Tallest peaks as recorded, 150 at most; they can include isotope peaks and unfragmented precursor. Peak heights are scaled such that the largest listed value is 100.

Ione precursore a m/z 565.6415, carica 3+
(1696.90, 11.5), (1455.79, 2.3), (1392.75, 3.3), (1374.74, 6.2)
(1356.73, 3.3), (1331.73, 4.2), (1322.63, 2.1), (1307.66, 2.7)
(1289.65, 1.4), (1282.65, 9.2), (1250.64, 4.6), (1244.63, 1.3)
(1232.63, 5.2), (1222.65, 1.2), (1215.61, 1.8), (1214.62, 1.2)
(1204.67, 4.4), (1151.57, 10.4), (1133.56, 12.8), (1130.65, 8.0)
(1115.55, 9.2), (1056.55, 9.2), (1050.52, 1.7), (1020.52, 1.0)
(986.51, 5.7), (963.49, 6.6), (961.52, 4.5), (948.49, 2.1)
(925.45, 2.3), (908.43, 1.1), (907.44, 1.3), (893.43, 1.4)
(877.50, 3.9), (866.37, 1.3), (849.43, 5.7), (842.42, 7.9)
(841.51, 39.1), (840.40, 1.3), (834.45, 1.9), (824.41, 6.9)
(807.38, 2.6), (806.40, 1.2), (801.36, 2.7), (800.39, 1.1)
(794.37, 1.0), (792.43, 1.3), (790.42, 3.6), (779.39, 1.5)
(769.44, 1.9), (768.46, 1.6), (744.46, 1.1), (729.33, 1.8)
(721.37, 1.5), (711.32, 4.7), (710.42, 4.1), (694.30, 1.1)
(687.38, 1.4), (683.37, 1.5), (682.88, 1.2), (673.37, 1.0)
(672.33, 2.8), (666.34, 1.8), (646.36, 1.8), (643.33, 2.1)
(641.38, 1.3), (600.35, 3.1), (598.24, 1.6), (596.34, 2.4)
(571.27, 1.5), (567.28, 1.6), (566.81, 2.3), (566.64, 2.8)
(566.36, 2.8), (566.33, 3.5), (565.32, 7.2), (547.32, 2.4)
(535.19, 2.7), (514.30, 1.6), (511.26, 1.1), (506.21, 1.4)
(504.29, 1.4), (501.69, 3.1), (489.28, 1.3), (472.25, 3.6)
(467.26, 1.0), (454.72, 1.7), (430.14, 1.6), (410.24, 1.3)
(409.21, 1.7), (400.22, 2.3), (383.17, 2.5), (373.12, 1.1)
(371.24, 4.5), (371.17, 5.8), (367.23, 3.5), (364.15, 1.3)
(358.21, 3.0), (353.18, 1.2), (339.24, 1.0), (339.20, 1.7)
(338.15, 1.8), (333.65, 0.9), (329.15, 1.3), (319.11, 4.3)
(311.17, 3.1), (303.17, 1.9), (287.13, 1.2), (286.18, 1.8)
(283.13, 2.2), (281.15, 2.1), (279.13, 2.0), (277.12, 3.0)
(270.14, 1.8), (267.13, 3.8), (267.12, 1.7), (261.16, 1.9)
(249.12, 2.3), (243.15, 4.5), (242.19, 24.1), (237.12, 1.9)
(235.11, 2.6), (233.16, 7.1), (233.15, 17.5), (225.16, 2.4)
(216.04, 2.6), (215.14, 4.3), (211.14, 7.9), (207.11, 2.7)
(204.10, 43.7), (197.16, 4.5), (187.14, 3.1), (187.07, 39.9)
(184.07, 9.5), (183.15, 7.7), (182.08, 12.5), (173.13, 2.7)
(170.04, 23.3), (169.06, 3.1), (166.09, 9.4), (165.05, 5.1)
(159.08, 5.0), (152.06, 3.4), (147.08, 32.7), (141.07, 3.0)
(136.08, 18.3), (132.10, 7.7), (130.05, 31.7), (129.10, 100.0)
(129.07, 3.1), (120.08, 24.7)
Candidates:
#1 LKPLFNKSFESTVGQ: 0.99
Elemental formula: C78H123N19O23
Calculated monoisotopic mass: 1693.9039 Da
Precursor error: -0.7 ppm
Bonds covered: 7 of 14
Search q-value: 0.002
From protein: Cation-dependent mannose-6-phosphate receptor (M6PR, P20645)
Protein positions: 52-66
Residues whose order the peaks leave open: L1-K2, L4-E10
Marked peaks:
y1 147.08
y2 204.10
y3 303.17
b2 242.19
b3 339.24
b10 1204.67
b11 2+ 646.36
b12 1392.75
y1-H2O 129.07
y1-NH3 130.05
y2-NH3 187.07
b2-NH3 225.16
b12-H2O 1374.74
int PLF 358.21
int SFE 364.15
int PLFN 472.25
int PLFNK 600.35
int PLFNKS 687.38
imm. F 120.08

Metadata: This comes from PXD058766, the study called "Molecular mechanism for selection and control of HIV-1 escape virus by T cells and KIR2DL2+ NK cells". Species listed for the study: Homo sapiens and Human immunodeficiency virus 1. The sample: strain: CD4.221-C*12:02; material: B lymphoblastoid cells; treatment: HIV-1 NL4-3 infection; genotype: virus wild type; time: 3 days post infection; extract: HLA class I peptides (W6/32 immunoprecipitation); fraction: odd fraction pool. The experiment did not involve protease digestion of the sample. The instrument was Q Exactive HF.